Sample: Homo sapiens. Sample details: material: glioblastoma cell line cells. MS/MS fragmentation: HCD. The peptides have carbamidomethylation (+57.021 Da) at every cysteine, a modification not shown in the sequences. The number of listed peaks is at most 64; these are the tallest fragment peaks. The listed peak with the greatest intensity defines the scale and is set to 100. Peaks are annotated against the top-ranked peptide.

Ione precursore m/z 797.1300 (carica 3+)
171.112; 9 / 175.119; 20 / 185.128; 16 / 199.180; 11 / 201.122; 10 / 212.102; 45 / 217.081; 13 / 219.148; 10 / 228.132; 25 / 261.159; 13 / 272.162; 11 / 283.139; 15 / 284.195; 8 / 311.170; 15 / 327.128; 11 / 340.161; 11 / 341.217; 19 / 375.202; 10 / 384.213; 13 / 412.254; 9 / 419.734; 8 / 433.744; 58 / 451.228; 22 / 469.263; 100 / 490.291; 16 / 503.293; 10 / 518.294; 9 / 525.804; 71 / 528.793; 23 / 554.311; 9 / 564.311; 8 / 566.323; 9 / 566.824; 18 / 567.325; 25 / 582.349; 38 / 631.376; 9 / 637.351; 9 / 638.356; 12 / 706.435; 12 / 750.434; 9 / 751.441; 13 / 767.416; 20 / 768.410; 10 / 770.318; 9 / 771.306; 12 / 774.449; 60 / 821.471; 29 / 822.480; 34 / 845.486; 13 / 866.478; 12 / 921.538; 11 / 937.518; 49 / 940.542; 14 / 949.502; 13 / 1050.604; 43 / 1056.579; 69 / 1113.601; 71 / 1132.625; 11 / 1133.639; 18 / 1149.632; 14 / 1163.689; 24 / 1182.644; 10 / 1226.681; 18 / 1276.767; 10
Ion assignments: 175.119 y1, 451.228 y3, 564.311 y4, 774.449 y6, 845.486 y7, 1056.579 y9, 528.793 y9^2, 1113.601 y10, 1226.681 y11, 767.416 b9, 384.213 b9^2, 866.478 b10, 433.744 b10^2, 937.518 b11, 469.263 b11^2, 1050.604 b12, 525.804 b12^2, 1163.689 b13, 582.349 b13^2, 1276.767 b14, 375.202 b9-H2O^2, 171.112 int AV, 185.128 int AL, 212.102 int PN, 228.132 int VGA, 261.159 int IF, 283.139 int PNA, 284.195 int VAL, 340.161 int GPNA
Call: ARPTGGVGAVALLIGPNAPLIFER, 0.99
Modified residues: none
Molecular formula: C109H181N31O29
Calculated mass: 2388.3641 Da
Error: +1.7 ppm
Matched intensity: 66%
Bond coverage: 12 of 23
Protein match: Hydroxymethylglutaryl-CoA synthase, cytoplasmic (HMGCS1, Q01581)
Taxon: Homo sapiens
Stretches of unproven order: A1-A9, P16-N17, P19-L20, F22-E23